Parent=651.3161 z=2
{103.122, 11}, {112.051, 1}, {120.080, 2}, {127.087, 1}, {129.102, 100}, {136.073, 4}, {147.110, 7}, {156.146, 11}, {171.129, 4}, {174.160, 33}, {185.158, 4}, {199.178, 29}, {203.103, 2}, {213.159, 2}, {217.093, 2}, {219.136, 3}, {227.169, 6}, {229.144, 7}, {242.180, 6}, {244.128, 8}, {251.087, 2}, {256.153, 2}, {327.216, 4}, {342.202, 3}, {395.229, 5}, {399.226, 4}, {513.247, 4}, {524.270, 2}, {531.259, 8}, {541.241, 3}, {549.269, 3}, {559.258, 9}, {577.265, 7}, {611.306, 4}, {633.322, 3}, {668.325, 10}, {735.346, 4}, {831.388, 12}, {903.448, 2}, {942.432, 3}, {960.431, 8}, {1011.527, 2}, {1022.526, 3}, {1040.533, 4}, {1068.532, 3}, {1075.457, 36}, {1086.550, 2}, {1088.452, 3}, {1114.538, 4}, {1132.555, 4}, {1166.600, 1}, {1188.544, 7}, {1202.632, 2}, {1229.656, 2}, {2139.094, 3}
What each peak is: {"120.080": "immonium F", "129.102": "y1-H2O", "199.178": "a2", "342.202": "b3", "395.229": "y3", "524.270": "y4", "611.306": "y5", "668.325": "y6", "831.388": "y7", "960.431": "y8", "1075.457": "y9", "1188.544": "y10"}
Sequence: IIDEYGSEFTK
Match probability: 0.99
Modifications: none
Monoisotopic mass: 1300.6187 Da
Matched intensity: 52%
Cleavages seen: 8 of 10
Residues the ladder does not order: F9-K11

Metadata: Protease: trypsin.